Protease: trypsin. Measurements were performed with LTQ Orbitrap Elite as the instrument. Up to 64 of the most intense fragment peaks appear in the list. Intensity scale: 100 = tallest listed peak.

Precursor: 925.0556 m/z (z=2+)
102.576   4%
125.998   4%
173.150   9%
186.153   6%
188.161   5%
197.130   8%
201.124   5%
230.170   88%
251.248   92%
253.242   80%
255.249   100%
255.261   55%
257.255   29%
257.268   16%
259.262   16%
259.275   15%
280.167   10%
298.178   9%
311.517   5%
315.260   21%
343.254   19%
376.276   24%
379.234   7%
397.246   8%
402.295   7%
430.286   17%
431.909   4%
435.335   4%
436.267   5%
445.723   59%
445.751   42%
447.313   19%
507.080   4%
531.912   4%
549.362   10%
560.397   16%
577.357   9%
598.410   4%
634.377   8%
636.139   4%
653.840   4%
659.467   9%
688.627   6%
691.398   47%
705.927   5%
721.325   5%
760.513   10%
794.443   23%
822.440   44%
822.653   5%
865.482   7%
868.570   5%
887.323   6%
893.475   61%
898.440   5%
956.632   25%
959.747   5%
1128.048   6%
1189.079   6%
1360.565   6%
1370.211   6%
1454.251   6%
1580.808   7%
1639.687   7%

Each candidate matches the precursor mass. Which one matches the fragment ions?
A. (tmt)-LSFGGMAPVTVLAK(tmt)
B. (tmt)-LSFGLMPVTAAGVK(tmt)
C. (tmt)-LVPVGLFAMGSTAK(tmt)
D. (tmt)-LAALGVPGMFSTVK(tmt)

Candidate A, (tmt)-LSFGGMAPVTVLAK(tmt).

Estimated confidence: secure
Explained peaks:
* 230.170 = tag ion
* 893.475 = b7+
* 691.398 = b5+
* 822.440 = b6+
* 956.632 = y7+
* 376.276 = y1+
* 794.443 = a6+
* 315.260 = a1+
* 447.313 = y2+
* 343.254 = b1+
* 430.286 = b2+
* 560.397 = y3+
* 549.362 = a3+
* 760.513 = y5+
* 280.167 = PVT-H2O internal
* 577.357 = b3+
* 659.467 = y4+
* 298.178 = PVT internal
* 634.377 = b4+
* 397.246 = PVTV internal
* 865.482 = a7+
* 402.295 = a2+